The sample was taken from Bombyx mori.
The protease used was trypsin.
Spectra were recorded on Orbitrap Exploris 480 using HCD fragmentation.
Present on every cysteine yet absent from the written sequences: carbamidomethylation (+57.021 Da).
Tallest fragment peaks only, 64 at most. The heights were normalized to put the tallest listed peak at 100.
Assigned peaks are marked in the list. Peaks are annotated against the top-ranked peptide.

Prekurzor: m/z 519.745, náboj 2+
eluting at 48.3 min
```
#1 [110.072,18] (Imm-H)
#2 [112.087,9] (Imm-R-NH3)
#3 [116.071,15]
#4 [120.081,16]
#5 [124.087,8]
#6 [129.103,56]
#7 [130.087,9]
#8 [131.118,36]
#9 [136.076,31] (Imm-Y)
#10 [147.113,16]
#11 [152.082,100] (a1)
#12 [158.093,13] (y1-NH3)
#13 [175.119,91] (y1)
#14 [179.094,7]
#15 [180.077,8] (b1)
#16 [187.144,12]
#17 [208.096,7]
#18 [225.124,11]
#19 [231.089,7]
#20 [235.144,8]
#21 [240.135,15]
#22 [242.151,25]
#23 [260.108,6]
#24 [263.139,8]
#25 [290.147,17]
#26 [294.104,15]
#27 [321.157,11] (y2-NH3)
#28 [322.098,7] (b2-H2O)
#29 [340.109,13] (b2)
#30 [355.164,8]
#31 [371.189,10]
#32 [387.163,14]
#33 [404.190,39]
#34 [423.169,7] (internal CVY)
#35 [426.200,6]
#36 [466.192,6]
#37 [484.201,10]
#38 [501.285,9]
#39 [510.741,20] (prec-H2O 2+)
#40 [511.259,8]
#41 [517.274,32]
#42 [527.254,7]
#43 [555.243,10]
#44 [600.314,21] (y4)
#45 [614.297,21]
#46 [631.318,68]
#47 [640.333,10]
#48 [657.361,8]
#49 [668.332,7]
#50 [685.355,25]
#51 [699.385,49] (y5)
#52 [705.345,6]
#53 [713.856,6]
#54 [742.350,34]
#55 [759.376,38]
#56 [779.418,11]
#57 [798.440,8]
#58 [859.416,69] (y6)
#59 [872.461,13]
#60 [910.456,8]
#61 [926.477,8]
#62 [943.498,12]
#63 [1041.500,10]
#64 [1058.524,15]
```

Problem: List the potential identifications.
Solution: [Acetyl]-HCVYVYR
Estimated probability: 0.85
Competing matches: nothing close